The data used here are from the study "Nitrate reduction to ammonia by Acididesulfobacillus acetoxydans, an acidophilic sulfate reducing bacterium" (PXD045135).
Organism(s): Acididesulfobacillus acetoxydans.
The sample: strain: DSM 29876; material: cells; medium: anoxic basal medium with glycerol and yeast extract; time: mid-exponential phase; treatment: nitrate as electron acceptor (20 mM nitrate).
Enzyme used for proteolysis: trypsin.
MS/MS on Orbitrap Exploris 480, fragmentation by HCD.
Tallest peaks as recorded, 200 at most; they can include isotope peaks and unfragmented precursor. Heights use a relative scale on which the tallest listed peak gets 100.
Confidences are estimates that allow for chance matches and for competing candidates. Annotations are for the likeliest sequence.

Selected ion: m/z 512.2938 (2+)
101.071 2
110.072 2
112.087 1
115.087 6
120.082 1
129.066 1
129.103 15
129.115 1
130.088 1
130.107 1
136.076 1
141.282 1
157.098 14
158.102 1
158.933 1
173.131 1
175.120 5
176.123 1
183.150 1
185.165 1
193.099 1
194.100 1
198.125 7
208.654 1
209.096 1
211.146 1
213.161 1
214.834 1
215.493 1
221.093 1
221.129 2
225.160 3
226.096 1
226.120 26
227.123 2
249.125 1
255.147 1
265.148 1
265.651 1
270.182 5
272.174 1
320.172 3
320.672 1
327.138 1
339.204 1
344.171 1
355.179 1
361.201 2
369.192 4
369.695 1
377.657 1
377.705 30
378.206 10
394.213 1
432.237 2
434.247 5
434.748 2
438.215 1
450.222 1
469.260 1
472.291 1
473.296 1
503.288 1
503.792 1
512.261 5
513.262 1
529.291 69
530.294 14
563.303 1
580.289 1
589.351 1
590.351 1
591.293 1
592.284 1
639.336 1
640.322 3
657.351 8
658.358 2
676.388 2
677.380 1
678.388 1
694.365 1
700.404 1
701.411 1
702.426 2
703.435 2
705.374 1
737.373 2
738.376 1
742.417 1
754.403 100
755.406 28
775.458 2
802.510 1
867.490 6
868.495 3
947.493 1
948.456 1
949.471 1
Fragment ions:
- y1+ +R, 175.120
- y2+ +W, 361.201
- y3+ +A, 432.237
- y4+ +P, 529.291
- y4++, 265.148
- y5+ +Q, 657.351
- y6+ +P, 754.403
- y6++, 377.705
- y7+ +L, 867.490
- y7++, 434.247
- b2+ +GV, 157.098
- b3+ +L, 270.182
- y2-NH3+, 344.171
- y5-NH3+, 640.322
- y6-NH3+, 737.373
- y6-NH3++, 369.192
- a2+, 129.103
- prec-H2O++, 503.288
- internal LP-CO, 183.150
- internal VL-CO, 185.165
- internal PQ-CO, 198.125
- internal LP, 211.146
- internal VL, 213.161
- internal PQ, 226.120
- internal LPQ, 339.204
- internal PAW, 355.179
- internal PQPA, 394.213
- internal PQPAW, 580.289
- Imm-Q, 101.071
- Imm-R-NH3, 112.087
- Imm-R, 129.115
- a2+ isotope, 130.107
- b2+ isotope, 158.102
- y1+ isotope, 176.123
- internal PQ isotope, 227.123
- y4++ isotope, 265.651
- y6-NH3++ isotope, 369.695
- y6++ isotope, 378.206
- y7++ isotope, 434.748
- prec-H2O++ isotope, 503.792
- y4+ isotope, 530.294
- y5+ isotope, 658.358
- y6-NH3+ isotope, 738.376
- y6+ isotope, 755.406
- y7+ isotope, 868.495
Plausible peptides:
#1 GVLPQPAWR (very high, 99%)
Molecular formula: C48H74N14O11; Mass error: +6.7 ppm; Source protein: L-erythro-3,5-diaminohexanoate dehydrogenase (DEACI_2072, A0A8S0XBM3); Organism: Acididesulfobacillus acetoxydans; Measured neutral mass: 1022.573 Da; Order taken from the database: G1-V2